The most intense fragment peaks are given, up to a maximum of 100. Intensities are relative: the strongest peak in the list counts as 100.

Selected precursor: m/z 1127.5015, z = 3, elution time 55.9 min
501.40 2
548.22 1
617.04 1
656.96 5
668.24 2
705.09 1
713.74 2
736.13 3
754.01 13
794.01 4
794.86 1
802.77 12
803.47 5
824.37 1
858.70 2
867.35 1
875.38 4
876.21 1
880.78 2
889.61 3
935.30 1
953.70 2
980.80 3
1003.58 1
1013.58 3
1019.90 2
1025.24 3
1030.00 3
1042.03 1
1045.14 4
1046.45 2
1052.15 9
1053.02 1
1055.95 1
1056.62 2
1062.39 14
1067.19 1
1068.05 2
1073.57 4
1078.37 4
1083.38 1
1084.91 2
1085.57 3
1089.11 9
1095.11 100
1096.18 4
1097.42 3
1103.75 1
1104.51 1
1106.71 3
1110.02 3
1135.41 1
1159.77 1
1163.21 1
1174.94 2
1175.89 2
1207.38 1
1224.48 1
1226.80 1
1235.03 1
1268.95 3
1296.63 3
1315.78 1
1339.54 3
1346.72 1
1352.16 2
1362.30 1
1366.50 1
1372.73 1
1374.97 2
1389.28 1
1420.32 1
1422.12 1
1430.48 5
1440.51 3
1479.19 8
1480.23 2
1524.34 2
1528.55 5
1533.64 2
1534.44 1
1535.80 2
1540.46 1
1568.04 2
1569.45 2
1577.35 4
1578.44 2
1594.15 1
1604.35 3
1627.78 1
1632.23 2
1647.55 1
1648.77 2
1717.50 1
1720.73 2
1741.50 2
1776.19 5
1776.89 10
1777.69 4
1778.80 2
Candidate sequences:
#1 KVPVPEGLDLDAWINEPPS[Phospho]DSES[Phospho]EDEKPK - tentative, 45%
#2 KVPVPEGLDLDAWINEPPS[Phospho]DS[Phospho]ESEDEKPK - speculative, 30%
#3 KVPVPEGLDLDAWINEPPSDS[Phospho]ES[Phospho]EDEKPK - speculative, 25%
Same sequence; the site is what is uncertain.
From protein: AP-3 complex subunit delta-1 (Ap3d1, O54774) | Species: Mus musculus | Measured neutral mass: 3379.483 Da
What each peak is (first sequence): y4 501.40 | y13++ 802.77 | y25++ 1479.19 | y27++ 1577.35 | b14 1533.64 | b16 1776.89 | b25++ 1440.51 | y11-H3PO4++ 656.96 | y13-H3PO4++ 754.01 | y15-H3PO4++ 875.38 | y17-H3PO4++ 1025.24 | b20-H3PO4++ 1078.37 | y27+++ or y28-H3PO4+++ 1052.15 | p-H3PO4+++ 1095.11 | b14 isotope 1534.44 | b16 isotope 1777.69

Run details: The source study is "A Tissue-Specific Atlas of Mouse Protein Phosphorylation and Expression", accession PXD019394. Sample: Mus musculus. Recorded for this sample: run type: fraction series; material: testis; extract: phosphopeptides, SCX-IMAC enrichment; fraction: 10. The protease here was trypsin. The spectra come from LTQ Orbitrap, and fragmentation was by CID. Low-resolution MS/MS; allow 0.5 m/z on fragment masses.